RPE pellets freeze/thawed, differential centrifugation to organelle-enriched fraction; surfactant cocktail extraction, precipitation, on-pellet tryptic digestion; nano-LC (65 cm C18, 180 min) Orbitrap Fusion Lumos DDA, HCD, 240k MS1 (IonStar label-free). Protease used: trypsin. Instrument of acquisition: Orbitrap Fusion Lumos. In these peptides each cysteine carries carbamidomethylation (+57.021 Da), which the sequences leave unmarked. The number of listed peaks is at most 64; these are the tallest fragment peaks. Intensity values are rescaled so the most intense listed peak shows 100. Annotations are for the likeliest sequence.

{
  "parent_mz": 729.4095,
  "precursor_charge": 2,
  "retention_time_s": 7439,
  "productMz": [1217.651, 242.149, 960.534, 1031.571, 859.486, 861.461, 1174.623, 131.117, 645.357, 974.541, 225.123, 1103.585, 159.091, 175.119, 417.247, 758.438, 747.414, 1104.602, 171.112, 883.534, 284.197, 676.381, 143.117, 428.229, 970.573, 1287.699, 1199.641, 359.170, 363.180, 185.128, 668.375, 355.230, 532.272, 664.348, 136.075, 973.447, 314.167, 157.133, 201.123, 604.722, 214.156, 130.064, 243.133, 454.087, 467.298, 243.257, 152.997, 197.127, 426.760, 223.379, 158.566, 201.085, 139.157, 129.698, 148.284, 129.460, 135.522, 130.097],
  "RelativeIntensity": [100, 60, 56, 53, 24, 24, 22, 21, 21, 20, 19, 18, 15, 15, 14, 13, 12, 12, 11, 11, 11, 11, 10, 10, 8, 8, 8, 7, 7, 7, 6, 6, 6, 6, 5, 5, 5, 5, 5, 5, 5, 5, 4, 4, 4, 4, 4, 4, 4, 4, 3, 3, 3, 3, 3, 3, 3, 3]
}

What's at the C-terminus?
Arginine, R.

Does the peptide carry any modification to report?
None.

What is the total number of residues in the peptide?
14 residues in total.

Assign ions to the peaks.
- 175.119: y1 +R
- 363.180: y3 +GM
- 676.381: y6 +SLL
- 747.414: y7 +A
- 861.461: y8 +N
- 974.541: y9 +L
- 1103.585: y10 +E
- 1174.623: y11 +A
- 1287.699: y12 +L
- 171.112: b2 +AV
- 284.197: b3 +L
- 355.230: b4 +A
- 143.117: a2

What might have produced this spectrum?
AVLAELNASLLGMR, probability 0.99
Likely also present: LQWATTILDIER, charge 2, m/z 729.90; its peaks: b2 242.149, y3 417.247, b3 428.229, y4 532.272, y5 645.357, y6 758.438, y7 859.486, y8 960.534, y9 1031.571, y10 1217.651